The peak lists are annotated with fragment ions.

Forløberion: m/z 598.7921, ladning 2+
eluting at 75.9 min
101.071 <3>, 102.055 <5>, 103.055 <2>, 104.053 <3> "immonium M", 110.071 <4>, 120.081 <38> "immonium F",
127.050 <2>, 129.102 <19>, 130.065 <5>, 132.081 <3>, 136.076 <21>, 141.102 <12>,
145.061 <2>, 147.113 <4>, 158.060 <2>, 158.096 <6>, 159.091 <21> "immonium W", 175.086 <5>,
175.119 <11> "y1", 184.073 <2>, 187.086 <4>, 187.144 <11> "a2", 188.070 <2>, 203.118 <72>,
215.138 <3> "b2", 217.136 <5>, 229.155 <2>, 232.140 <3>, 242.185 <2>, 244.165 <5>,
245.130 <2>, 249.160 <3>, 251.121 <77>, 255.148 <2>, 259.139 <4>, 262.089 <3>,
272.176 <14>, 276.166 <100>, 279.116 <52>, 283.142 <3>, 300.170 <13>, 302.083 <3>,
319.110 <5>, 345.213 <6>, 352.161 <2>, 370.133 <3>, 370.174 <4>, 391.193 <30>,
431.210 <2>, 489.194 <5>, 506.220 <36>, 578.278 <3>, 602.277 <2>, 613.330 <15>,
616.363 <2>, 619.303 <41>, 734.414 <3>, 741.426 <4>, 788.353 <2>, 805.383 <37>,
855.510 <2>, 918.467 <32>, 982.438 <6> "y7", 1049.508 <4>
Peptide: TIDDFLWMR
Est. probability: 75%
Competing matches: none

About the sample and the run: Derived from Drosophila melanogaster. Enzyme: trypsin. Data were collected with HCD fragmentation on Q Exactive.